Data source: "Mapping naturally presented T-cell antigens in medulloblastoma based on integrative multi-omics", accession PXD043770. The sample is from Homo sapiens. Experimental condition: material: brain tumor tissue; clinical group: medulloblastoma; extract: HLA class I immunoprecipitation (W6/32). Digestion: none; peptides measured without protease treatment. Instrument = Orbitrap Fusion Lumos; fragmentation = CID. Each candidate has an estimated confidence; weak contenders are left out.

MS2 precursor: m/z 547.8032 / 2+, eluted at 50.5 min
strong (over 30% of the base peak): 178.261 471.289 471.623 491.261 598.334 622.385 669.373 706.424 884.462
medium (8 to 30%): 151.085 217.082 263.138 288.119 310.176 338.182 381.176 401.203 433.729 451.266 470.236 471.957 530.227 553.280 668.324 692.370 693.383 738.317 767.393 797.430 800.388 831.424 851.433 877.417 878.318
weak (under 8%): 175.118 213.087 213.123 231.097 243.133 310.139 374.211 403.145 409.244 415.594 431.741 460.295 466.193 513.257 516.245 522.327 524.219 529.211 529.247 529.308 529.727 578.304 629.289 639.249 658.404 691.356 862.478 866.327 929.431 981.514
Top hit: LPSQAFIYR
P(correct): 0.99
Next best: none
Modified residues: none
Chemical formula: C52H79N13O13
Intensity explained: 25%
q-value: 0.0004
Taxon: Homo sapiens
Precursor neutral mass: 1093.592 Da
Order not fixed by the main ion series: none
Matched peaks: 175.12 = y1, 338.18 = y2, 433.73 = y7-18^2, 451.27 = y3, 491.26 = y8^2, 598.33 = y4, 669.37 = y5, 797.43 = y6, 884.46 = y7, 981.51 = y8